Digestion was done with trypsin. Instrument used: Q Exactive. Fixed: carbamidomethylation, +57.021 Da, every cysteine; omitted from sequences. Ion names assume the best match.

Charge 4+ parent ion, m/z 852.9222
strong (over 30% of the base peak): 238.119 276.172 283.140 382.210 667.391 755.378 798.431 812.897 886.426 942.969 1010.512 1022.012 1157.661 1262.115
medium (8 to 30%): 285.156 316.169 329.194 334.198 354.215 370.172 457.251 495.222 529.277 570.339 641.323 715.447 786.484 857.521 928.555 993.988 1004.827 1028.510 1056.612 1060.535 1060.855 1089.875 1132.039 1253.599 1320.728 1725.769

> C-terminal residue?
Arginine, written R.

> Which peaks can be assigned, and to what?
mz,ion
329.194,y3 +PGR
457.251,y4 +Q
570.339,y5 +I
667.391,y6 +P
334.198,y6(2+)
798.431,y7 +M
1010.512,y9 +PD
641.323,y11(2+) +RD
755.378,y13(2+) +LD
812.897,y14(2+) +D
886.426,y15(2+) +F
942.969,y16(2+) +L
1022.012,y18(2+) +GT
1132.039,y20(2+) +GY
1262.115,y22(2+) +PY
1060.535,y28(3+)
1253.599,y22-NH3(2+)
495.222,b6-NH3
276.172,internal FK
283.140,internal PAN
285.156,internal ANV
370.172,internal SPAN
382.210,internal PANV
529.277,internal PANVF

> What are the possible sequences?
{"AASPANVFKPYGYGTLFDLDRDPDMPIQPGR": 0.99}

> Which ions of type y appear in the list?
y3, y4, y5, y6, y7, y9, y11, y13, y14, y15, y16, y18, y20, y22 and y28.

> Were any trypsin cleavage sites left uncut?
The peptide has 1, after R21.

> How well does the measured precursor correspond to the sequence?
m/z (calc) = 852.9225; error = -0.3 ppm.

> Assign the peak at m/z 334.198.
m/z 334.198 is assigned as y6(2+), that is, the last 6 residues (PIQPGR), charge 2+.